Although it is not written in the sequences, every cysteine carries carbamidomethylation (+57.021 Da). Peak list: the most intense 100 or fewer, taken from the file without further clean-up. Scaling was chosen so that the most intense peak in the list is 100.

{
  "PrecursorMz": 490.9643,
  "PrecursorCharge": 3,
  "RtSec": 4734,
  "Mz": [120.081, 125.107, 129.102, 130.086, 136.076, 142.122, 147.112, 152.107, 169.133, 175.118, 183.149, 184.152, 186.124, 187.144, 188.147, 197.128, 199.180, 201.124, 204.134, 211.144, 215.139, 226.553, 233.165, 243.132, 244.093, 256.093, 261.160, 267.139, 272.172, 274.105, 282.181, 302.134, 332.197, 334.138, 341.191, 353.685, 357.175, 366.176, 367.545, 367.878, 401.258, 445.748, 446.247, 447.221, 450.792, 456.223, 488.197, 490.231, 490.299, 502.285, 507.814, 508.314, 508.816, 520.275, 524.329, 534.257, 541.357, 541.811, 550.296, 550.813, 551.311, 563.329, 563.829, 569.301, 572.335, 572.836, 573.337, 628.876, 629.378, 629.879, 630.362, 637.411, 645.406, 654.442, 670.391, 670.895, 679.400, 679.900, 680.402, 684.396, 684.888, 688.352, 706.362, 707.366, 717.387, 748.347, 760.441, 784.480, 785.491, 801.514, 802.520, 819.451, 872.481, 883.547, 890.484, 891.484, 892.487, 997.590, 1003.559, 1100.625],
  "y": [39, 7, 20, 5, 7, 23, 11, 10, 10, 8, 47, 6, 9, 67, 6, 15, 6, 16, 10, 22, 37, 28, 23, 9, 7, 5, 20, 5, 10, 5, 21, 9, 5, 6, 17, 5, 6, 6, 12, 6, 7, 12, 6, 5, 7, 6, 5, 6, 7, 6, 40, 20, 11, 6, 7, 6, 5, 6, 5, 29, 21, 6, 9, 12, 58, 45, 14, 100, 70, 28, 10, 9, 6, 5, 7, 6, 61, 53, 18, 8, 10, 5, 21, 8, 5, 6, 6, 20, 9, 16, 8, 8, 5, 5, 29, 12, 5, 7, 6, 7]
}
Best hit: LTLENVFIIRPR
Posterior probability: 99%
Other possibilities: none found
Modified residues: none
Explained intensity: 58%
Backbone bonds with an ion: 10 of 11
Precursor neutral mass: 1469.871 Da
Fragment ions: immonium F (120.081); y(1)+ (175.118); a(2)+ (187.144); a(2)+ iso1 (188.147); b(2)-H2O+ (197.128); b(2)+ (215.139); internal-FI-CO (233.165); internal-LE (243.132); internal-EN (244.093); internal-FI (261.160); y(2)+ (272.172); internal-LEN (357.175); y(6)++ (401.258); y(7)++ (450.792); internal-ENVF (490.231); y(8)++ (507.814); y(8)++ iso1 (508.314); y(8)++ iso2 (508.816); y(4)-NH3+ (524.329); y(4)+ (541.357); y(9)-H2O++ (563.329); y(9)++ (572.335); y(9)++ iso1 (572.836); y(9)++ iso2 (573.337); y(10)++ (628.876); y(10)++ iso1 (629.378); y(10)++ iso2 (629.879); y(5)-NH3+ (637.411); y(5)+ (654.442); y(11)-H2O++ (670.391); y(11)-H2O++ iso1 (670.895); y(11)++ (679.400); y(11)++ iso1 (679.900); y(11)++ iso2 (680.402); y(6)-NH3+ (784.480); y(6)+ (801.514); y(6)+ iso1 (802.520); y(7)-NH3+ (883.547); y(8)-NH3+ (997.590)

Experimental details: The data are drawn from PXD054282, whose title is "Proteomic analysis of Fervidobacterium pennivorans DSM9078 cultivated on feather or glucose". Organism of origin: Fervidobacterium pennivorans DSM 9078. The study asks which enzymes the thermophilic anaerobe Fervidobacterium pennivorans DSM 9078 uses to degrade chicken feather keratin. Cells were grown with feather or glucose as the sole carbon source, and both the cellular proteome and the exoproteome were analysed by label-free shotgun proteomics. Recorded for this sample: strain: DSM 9078; genome: CP003260. Proteolysis was carried out with trypsin. Data were collected on Orbitrap Exploris 480.